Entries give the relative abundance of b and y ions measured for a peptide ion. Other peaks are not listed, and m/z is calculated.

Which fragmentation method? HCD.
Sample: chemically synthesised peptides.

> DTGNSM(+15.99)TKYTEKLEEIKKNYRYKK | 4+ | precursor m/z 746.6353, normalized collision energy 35
147.113 63 y1
217.082 71 b2
275.208 11 y2
388.146 8 b4
500.290 36 y7(2+)
564.338 24 y8(2+)
580.677 8 y13(3+)
594.372 8 y4
620.880 31 y9(2+)
657.374 7 y15(3+)
685.401 20 y10(2+)
711.728 8 y16(3+)
749.922 54 y11(2+)
754.427 10 y17(3+)
757.436 22 y5
788.109 9 y18(3+)
806.464 71 y12(2+)
837.121 10 y19(3+)
866.132 14 y20(3+)
870.512 38 y13(2+)
871.478 100 y6
923.153 31 y22(3+)
935.033 17 y14(2+)
985.557 36 y15(2+)
999.573 86 y7
1067.089 53 y16(2+)
1127.668 38 y8
1131.136 18 y17(2+)
1181.660 10 y18(2+)
1240.752 14 y9

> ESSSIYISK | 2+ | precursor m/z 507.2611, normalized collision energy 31
147.113 15 y1
217.082 6 b2
234.145 81 y2
312.192 2 y5(2+)
347.229 37 y3
510.292 100 y4
623.376 35 y5
710.408 31 y6
797.440 31 y7
884.472 10 y8

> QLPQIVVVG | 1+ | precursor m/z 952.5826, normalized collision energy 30
242.150 7 b2
339.203 100 b3
467.261 12 b4
580.345 13 b5
679.414 21 b6
711.440 14 y7
778.482 11 b7

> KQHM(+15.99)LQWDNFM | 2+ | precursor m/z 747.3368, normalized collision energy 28
150.058 11 y1
257.161 8 b2
297.127 39 y2
391.703 10 b6(2+)
394.220 18 b3
411.170 6 y3
484.742 10 b7(2+)
541.255 10 b4
542.256 39 b8(2+)
599.277 100 b9(2+)
654.339 22 b5
672.811 71 b10(2+)
712.276 10 y5
782.398 33 b6
840.334 5 y6
968.477 13 b7
1083.504 20 b8
1197.547 16 b9

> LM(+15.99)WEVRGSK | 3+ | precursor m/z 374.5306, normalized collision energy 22
147.113 2 y1
261.127 7 b2
273.672 16 y5(2+)
338.193 4 y6(2+)
431.233 100 y7(2+)
447.206 1 b3
504.750 65 y8(2+)
546.336 6 y5
576.249 2 b4
675.378 6 y6

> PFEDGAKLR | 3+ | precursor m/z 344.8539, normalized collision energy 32
175.119 49 y1
208.653 5 y3(2+)
244.171 7 y4(2+)
245.128 10 b2
272.682 29 y5(2+)
288.203 66 y2
330.195 17 y6(2+)
374.171 7 b3
394.717 9 y7(2+)
416.298 49 y3
468.251 12 y8(2+)
487.335 13 y4
489.198 7 b4
544.357 77 y5
659.383 100 y6
788.426 48 y7

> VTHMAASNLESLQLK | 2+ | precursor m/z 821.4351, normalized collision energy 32
147.113 15 y1
201.123 7 b2
260.197 24 y2
338.182 100 b3
388.255 19 y3
463.232 3 b9(2+)
469.223 29 b4
501.340 12 y4
527.753 3 b10(2+)
540.260 31 b5
588.372 27 y5
611.297 19 b6
652.848 1 y12(2+)
698.329 7 b7
717.414 14 y6
721.377 78 y13(2+)
771.901 15 y14(2+)
812.372 12 b8
830.498 9 y7
925.456 9 b9
944.541 10 y8
1031.573 36 y9
1054.499 12 b10
1102.610 45 y10
1141.531 8 b11
1173.647 80 y11
1254.615 4 b12
1304.688 52 y12
1382.673 6 b13
1441.747 4 y13
1495.757 2 b14

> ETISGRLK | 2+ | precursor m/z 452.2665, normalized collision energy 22
147.113 8 y1
231.098 28 b2
280.679 8 y5(2+)
337.221 33 y6(2+)
344.182 4 b3
387.745 18 y7(2+)
431.214 3 b4
473.319 26 y4
560.352 100 y5
644.336 3 b6
673.436 66 y6
757.420 10 b7

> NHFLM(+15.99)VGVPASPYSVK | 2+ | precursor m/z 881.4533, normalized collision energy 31
147.113 19 y1
252.109 97 b2
333.213 13 y3
399.178 60 b3
512.262 20 b4
593.329 40 y5
659.297 14 b5
680.361 7 y6
758.365 14 b6
815.387 13 b7
848.451 100 y8
914.455 26 b8
1004.541 34 y10
1103.609 14 y11
1169.577 6 b11
1250.645 12 y12
1510.797 4 y14

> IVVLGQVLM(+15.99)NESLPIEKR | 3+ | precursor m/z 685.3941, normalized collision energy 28
175.119 5 y1
213.160 73 b2
303.214 8 y2
312.228 36 b3
321.700 3 y5(2+)
425.312 4 b4
432.257 4 y3
543.301 2 y9(2+)
610.392 3 b6
616.819 5 y10(2+)
642.393 30 y5
673.361 17 y11(2+)
709.461 2 b7
722.895 15 y12(2+)
755.477 4 y6
786.924 10 y13(2+)
815.435 86 y14(2+)
842.509 11 y7
871.977 64 y15(2+)
921.511 100 y16(2+)
971.046 9 y17(2+)
971.552 13 y8
1085.595 7 y9
1232.630 7 y10
1345.714 6 y11
1444.783 1 y12

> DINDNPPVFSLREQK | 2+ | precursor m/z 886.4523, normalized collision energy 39
147.113 11 y1
229.118 38 b2
275.171 4 y2
343.161 17 b3
454.253 5 y7(2+)
458.188 13 b4
503.788 3 y8(2+)
552.314 19 y9(2+)
560.315 12 y4
572.231 4 b5
600.840 31 y10(2+)
673.399 11 y5
760.431 40 y6
907.500 61 y7
1006.568 24 y8
1103.621 100 y9
1200.674 92 y10
1314.716 14 y11
1429.743 6 y12
1543.786 4 y13

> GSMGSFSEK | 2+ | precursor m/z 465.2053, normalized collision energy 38
145.061 19 b2
147.113 40 y1
276.101 9 b3
276.155 21 y2
363.187 55 y3
510.256 21 y4
597.288 21 y5
654.309 100 y6
785.350 17 y7

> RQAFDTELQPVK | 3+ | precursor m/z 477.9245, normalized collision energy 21
147.113 33 y1
285.167 11 b2
292.692 10 y5(2+)
309.653 4 b5(2+)
343.234 74 y3
356.204 46 b3
357.213 3 y6(2+)
360.177 19 b6(2+)
407.737 15 y7(2+)
424.698 5 b7(2+)
471.293 31 y4
481.241 10 b8(2+)
503.272 37 b4
584.377 100 y5
593.796 5 b10(2+)
618.299 71 b5
713.419 49 y6
719.347 39 b6
814.467 27 y7
848.390 59 b7
929.494 16 y8
961.474 10 b8
1089.532 13 b9